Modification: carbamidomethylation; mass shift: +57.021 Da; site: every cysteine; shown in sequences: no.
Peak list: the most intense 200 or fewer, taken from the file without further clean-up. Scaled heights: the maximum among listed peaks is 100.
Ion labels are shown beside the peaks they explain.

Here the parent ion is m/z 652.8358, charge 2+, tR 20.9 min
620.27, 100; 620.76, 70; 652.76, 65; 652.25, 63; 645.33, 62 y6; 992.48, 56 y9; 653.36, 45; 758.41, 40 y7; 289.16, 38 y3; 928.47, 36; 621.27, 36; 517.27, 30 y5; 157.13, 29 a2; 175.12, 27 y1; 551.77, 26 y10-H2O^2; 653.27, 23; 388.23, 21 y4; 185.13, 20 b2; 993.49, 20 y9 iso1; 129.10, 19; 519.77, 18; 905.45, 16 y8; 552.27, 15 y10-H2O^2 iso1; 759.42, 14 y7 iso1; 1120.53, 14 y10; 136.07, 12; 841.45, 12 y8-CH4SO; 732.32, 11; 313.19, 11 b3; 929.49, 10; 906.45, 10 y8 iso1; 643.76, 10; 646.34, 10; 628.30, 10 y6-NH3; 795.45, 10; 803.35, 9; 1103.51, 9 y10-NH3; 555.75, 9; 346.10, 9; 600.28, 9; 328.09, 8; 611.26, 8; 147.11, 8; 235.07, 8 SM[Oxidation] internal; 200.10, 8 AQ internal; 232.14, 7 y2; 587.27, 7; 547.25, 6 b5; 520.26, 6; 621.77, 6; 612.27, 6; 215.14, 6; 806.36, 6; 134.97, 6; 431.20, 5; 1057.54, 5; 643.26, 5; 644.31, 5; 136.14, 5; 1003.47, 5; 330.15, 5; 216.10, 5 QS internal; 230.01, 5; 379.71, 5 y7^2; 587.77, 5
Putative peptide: LAQSM[Oxidation]IQEVGGR
Chance of being right: 99%
Bonds covered: 10 of 11
Protein's organism: Caenorhabditis elegans
Neutral mass: 1303.657 Da
Order not fixed by the main ion series: L1-A2

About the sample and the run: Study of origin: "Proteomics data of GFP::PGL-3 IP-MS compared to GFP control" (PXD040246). The sample is from Caenorhabditis elegans. Recorded for this sample: material: embryos; treatment: heat stress (26 °C); extract: GFP-Trap immunoprecipitation. Digestion of the proteins employed trypsin. MS/MS on Orbitrap Exploris 480, fragmentation by HCD.